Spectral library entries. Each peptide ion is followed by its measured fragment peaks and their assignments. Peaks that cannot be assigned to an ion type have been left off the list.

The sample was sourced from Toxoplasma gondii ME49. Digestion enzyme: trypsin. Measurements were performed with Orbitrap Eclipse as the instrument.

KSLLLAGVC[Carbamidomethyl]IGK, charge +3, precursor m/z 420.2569
m/z=129.102, h=88, id=y1-H2O
m/z=133.043, h=32, id=C(cam) immonium
m/z=147.112, h=44, id=y1
m/z=187.108, h=83, id=y2-NH3
m/z=204.134, h=82, id=y2
m/z=317.128, h=35, id=int GVC[Carbamidomethyl]
m/z=317.217, h=35, id=y3
m/z=331.145, h=22, id=int C[Carbamidomethyl]IG
m/z=388.163, h=23, id=int AGVC[Carbamidomethyl]
m/z=442.303, h=100, id=b4
m/z=477.250, h=83, id=y4
m/z=555.389, h=52, id=b5
m/z=576.321, h=24, id=y5
m/z=633.341, h=79, id=y6
m/z=704.378, h=39, id=y7
Assignment confidence: very high

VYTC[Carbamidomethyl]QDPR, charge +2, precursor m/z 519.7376
m/z=136.075, h=30, id=Y immonium
m/z=175.119, h=6, id=y1
m/z=235.144, h=32, id=a2
m/z=237.124, h=2, id=int YT-CO
m/z=254.162, h=2, id=y2-H2O
m/z=255.146, h=3, id=y2-NH3
m/z=262.086, h=5, id=int TC[Carbamidomethyl]
m/z=263.139, h=9, id=b2
m/z=265.119, h=2, id=int YT
m/z=272.172, h=100, id=y2
m/z=364.187, h=2, id=b3
m/z=390.145, h=1, id=int TC[Carbamidomethyl]Q
m/z=404.124, h=6, id=int C[Carbamidomethyl]QD
m/z=461.197, h=1, id=y7-H2O^2+
m/z=505.172, h=7, id=int TC[Carbamidomethyl]QD
m/z=515.258, h=4, id=y4
m/z=675.289, h=12, id=y5
m/z=749.293, h=6, id=b6-H2O
m/z=758.325, h=1, id=y6-H2O
m/z=767.307, h=1, id=b6
m/z=776.337, h=48, id=y6
m/z=921.389, h=1, id=y7-H2O
m/z=939.399, h=11, id=y7
Assignment confidence: very high